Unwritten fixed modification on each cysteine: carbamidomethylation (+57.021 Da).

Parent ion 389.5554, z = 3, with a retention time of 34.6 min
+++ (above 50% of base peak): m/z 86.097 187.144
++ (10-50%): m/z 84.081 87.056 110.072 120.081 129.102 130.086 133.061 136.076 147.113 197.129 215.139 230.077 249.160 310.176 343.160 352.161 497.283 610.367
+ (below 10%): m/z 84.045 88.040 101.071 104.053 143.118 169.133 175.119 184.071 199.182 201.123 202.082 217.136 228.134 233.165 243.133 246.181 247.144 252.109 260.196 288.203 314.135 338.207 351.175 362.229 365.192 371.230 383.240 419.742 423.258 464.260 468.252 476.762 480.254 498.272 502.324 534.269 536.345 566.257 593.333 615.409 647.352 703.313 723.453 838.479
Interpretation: TLNDLLNHVK
Match confidence: firm, 99%
Modifications: none
Elemental formula: C51H87N15O16
Error: -1.0 ppm
Backbone bonds with an ion: 8 of 9
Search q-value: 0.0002
Peak assignments: y1 (147.113) | y2 (246.181) | y3 (383.240) | y4 (497.283) | y5 (610.367) | y6 (723.453) | y6(2+) (362.229) | y7 (838.479) | y7(2+) (419.742) | y8(2+) (476.762) | b2 (215.139) | y1-H2O (129.102) | y1-NH3 (130.086) | y4-NH3 (480.254) | y8-NH3(2+) (468.252) | b2-H2O (197.129) | a2 (187.144) | int. ND-CO (202.082) | int. LN (228.134) | int. ND (230.077) | int. NH (252.109) | int. LND (343.160) | int. NHV (351.175) | int. LNH (365.192) | int. LNHV (464.260) | imm. K-NH3 (84.081) | imm. L/I (86.097) | imm. N (87.056) | imm. D (88.040) | imm. H (110.072)

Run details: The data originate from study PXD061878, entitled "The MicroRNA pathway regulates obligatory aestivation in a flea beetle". The material is from Psylliodes chrysocephalus. Sample conditions: material: whole body, adult females (pool of 4). Protein cleavage by trypsin. Spectra from Q Exactive, fragmentation method HCD.